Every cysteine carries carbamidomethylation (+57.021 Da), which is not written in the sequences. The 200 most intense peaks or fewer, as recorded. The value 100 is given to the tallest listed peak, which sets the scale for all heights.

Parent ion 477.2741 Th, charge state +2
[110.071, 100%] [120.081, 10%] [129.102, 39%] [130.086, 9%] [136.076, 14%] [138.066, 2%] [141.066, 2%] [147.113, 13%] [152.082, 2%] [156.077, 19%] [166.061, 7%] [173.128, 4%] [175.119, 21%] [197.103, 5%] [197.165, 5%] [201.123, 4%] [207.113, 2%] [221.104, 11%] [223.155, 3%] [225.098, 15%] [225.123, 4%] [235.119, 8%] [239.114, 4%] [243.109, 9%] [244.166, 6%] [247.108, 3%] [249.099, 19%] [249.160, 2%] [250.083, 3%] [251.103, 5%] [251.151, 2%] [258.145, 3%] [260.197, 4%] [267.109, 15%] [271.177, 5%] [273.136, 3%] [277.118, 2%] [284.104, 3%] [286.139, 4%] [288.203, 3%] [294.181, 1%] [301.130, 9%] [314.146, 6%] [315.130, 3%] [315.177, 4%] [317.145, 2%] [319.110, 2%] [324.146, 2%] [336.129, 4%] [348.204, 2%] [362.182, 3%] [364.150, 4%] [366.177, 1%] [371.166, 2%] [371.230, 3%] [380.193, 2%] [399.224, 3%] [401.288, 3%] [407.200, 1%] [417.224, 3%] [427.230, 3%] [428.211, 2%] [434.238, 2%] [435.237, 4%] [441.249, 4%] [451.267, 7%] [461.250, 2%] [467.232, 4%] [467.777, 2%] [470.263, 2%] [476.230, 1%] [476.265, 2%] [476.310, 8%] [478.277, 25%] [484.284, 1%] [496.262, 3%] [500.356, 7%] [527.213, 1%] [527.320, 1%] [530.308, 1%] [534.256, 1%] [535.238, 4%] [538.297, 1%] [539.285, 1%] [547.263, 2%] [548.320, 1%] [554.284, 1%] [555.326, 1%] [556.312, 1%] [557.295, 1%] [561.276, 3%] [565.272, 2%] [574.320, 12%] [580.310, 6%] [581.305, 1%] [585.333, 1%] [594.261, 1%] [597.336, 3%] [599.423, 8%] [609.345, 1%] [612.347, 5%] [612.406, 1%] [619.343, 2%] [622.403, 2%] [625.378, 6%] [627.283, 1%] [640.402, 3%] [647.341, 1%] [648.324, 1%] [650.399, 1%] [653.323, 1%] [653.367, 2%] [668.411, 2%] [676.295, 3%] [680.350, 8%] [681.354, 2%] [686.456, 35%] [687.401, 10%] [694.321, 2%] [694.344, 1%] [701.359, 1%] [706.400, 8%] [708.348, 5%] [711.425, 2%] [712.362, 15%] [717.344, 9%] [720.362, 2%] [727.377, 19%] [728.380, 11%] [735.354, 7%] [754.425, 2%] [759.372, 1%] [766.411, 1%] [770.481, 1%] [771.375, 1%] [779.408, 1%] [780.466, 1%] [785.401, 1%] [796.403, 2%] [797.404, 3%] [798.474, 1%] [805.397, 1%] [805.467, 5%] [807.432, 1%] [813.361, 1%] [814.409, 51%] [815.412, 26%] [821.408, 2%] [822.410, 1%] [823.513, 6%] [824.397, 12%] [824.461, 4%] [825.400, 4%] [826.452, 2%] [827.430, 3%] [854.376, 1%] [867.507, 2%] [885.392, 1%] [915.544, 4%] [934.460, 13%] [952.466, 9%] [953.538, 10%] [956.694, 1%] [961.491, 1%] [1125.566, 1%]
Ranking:
1. KIDGLIASH (0.85)
Modified residues: none; Chemical formula: C42H72N12O13; Calculated mass: 952.5342 Da; Share of listed intensity explained: 21%; Termini: one end was not made by the enzyme; Order not shown by the fragments: K1-I2, G4-L5
Peak identities:
m/z 110.07: imm(H)
m/z 138.07: y1-18
m/z 156.08: y1
m/z 225.10: y2-18
m/z 243.11: y2
m/z 286.14: internal IDG
m/z 314.15: y3
m/z 399.22: internal IDGL
m/z 427.23: y4
m/z 527.32: b5
m/z 597.34: y6
m/z 612.41: a6
m/z 640.40: b6
m/z 712.36: y7
m/z 770.48: a8
m/z 780.47: b8-18
m/z 798.47: b8
m/z 807.43: y8-18
m/z 953.54: precursor

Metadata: Peptides were generated by digestion with trypsin. Data were collected on Orbitrap Exploris 480.